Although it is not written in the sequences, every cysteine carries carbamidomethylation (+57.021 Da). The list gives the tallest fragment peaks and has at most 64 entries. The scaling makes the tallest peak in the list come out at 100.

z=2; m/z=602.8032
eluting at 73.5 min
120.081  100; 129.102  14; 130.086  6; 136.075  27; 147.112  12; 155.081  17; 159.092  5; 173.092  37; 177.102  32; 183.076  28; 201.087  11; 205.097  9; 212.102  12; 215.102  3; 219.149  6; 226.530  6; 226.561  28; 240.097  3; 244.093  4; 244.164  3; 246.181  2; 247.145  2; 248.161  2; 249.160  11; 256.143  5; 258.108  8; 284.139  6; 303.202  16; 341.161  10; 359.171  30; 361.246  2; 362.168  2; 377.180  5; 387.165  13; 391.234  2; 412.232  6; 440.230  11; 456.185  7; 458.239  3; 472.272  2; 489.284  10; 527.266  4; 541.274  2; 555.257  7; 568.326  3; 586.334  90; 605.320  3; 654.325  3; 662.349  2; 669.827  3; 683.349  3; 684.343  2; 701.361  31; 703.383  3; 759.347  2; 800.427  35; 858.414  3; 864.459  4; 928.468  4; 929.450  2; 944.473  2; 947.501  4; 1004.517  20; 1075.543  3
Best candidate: EAGFVDPWGVK
Match probability: 0.99
Precursor error: -0.5 ppm
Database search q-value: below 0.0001
Protein match: Uncharacterized protein (Ferpe_1343, H9UD27)
Location: 782-792
Species: Fervidobacterium pennivorans
Precursor neutral mass: 1203.592 Da
Identified fragments: [(120.08, "imm F"), (129.10, "y1-H2O"), (130.09, "y1-NH3"), (147.11, "y1"), (159.09, "imm W"), (173.09, "a2"), (177.10, "internal GF-CO"), (183.08, "b2-H2O"), (201.09, "b2"), (205.10, "internal GF"), (215.10, "internal VD"), (219.15, "internal FV-CO"), (240.10, "b3-H2O"), (246.18, "y2"), (247.15, "internal FV"), (256.14, "internal PW-CO"), (258.11, "b3"), (284.14, "internal PW"), (303.20, "y3"), (341.16, "internal PWG"), (362.17, "internal FVD"), (387.17, "b4-H2O"), (440.23, "internal PWGV"), (456.19, "internal DPWG"), (489.28, "y4"), (586.33, "y5"), (683.35, "y6-H2O"), (701.36, "y6"), (800.43, "y7"), (947.50, "y8"), (1004.52, "y9")]

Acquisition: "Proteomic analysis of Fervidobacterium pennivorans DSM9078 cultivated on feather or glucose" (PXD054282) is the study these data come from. Derived from Fervidobacterium pennivorans DSM 9078. Recorded for this sample: strain: DSM 9078; genome: CP003260. The enzyme used for digestion was trypsin. These spectra were measured on Orbitrap Exploris 480.